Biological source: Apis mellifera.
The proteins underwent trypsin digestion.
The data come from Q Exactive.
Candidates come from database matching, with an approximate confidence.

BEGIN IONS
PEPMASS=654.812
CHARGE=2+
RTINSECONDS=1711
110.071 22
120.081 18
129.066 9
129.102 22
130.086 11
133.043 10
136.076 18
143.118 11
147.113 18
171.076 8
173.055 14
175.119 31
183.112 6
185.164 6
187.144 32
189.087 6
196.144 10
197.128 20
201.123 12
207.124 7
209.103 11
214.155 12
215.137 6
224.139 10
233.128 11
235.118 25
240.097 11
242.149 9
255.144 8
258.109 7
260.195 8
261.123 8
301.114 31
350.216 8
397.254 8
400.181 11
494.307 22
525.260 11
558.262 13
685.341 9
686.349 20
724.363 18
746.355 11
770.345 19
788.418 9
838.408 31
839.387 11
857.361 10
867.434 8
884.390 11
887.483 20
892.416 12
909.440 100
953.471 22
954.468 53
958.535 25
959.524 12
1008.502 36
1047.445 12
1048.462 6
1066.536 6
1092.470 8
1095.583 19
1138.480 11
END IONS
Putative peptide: AVNDYEEALER
Confidence: 90%
Other possibilities: none in contention
Explained intensity: 20%
Bonds covered: 4 of 10
Assignments:
  136.08 immonium Y
  143.12 a2+
  175.12 y1+
  400.18 b4+
  746.36 y6+
  892.42 y7-NH3+
  909.44 y7+
  1138.48 y9+